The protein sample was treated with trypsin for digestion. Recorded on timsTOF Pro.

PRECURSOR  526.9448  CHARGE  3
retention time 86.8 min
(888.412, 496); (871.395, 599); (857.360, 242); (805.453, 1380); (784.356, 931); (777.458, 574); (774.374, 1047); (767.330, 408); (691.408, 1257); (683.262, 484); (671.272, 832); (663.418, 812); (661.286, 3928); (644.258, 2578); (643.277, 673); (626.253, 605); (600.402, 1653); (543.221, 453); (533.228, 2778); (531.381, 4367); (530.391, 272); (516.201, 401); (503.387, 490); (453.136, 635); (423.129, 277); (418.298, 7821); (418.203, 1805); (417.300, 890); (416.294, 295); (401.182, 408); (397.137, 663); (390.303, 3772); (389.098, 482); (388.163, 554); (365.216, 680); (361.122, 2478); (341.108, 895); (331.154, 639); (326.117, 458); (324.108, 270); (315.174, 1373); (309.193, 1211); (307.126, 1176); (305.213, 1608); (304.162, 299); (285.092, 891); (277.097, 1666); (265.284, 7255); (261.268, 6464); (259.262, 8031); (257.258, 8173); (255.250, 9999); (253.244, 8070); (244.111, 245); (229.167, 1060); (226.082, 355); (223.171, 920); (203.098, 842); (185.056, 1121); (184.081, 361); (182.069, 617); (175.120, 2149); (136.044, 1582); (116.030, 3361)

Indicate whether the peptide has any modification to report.
Yes. To report: a TMTpro tag on the N-terminus and carbamidomethylation on C3.

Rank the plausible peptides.
[TMTpro]-IIC[Carbamidomethyl]NLQDNER 0.99

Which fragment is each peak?
- 418.30: b1
- 531.38: b2
- 661.29: y5
- 390.30: a1
- 533.23: y4
- 644.26: y5-NH3
- 175.12: y1
- 418.20: y3
- 305.21: tag ion
- 805.45: b4
- 691.41: b3
- 774.37: y6
- 663.42: a3
- 643.28: y5-H2O
- 331.15: y5^2
- 871.40: y7-NH3
- 777.46: a4
- 388.16: internal IC[Carbamidomethyl]N
- 888.41: y7
- 503.39: a2
- 401.18: y3-NH3
- 516.20: y4-NH3
- 304.16: y2

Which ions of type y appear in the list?
y1, y2, y3, y4, y5, y6 and y7.

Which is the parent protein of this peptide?
Thioredoxin reductase 1, cytoplasmic (A0A8C2M8P0), residues 563 to 572 (not unique: other genes encoding it, 2).